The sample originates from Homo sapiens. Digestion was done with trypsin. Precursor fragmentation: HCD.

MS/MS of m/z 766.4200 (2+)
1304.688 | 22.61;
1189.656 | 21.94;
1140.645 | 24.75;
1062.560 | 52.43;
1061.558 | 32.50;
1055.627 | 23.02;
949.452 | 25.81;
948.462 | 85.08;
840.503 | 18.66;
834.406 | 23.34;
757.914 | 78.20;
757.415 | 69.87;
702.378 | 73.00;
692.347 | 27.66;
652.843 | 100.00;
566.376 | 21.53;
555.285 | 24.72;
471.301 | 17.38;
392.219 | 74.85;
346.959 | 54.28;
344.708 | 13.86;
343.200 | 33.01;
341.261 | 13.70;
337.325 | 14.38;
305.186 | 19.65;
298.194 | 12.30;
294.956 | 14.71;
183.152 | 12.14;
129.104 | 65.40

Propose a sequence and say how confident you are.
KVDKLNAAHYSTGK
Estimated confidence: 99%
Competing matches: none close

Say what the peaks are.
305.19 y3, 392.22 y4, 555.29 y5, 692.35 y6, 834.41 y8, 948.46 y9, 1061.56 y10, 1189.66 y11, 1304.69 y12, 652.84 y12^2, 702.38 y13^2, 343.20 b3, 471.30 b4, 840.50 b8, 1140.65 b10, 129.10 y1-H2O, 566.38 b5-H2O, 757.42 parent-H2O^2, 757.91 parent-NH3^2

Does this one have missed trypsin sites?
Count: 2. Location: after K1 and K4.

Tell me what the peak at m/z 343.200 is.
The annotation at m/z 343.200 is b3, which stands for the first 3 residues (KVD), charge 1+.